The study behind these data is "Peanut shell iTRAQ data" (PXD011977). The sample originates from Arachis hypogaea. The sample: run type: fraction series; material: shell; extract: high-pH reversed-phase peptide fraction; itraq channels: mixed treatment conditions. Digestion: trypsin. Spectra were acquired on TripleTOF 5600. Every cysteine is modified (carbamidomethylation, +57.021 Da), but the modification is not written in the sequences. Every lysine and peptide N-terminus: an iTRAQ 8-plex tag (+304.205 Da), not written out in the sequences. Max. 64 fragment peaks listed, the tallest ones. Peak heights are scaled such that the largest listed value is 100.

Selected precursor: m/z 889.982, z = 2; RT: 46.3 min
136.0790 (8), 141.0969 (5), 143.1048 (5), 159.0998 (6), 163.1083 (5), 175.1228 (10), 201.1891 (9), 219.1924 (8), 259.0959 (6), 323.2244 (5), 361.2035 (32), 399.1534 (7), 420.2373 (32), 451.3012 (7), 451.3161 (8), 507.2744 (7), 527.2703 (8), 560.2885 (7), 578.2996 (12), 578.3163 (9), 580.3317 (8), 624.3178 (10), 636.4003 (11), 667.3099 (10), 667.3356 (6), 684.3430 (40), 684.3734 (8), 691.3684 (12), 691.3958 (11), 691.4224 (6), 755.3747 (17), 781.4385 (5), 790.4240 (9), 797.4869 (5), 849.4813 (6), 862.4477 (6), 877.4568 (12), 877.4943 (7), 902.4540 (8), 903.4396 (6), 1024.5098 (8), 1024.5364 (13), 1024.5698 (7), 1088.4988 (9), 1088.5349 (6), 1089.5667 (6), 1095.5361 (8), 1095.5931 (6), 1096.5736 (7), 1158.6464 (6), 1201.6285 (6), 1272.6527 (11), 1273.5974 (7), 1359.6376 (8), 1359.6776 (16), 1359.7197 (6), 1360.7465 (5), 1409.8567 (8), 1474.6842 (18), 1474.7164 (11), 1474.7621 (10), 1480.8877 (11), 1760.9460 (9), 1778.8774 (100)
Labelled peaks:
y2: 361.2035
b1: 420.2373
b2: 507.2744
b3-H2O: 560.2885
b3: 578.3163
y5-NH3: 667.3099
y5: 684.3430
b4: 691.3958
y6: 755.3747
a5: 849.4813
b5: 877.4568
y7: 902.4540
b6: 1024.5364
y8: 1088.5349
b7: 1095.5931
y9: 1201.6285
y10: 1272.6527
y11: 1359.6776
Hits:
1. DSALWFAPPEWR - 99%
PTMs: only the fixed ones; Chemical formula: C78[13C]7H119N20[15N]O21; Share of listed intensity explained: 36%; Bond coverage: 8 of 11; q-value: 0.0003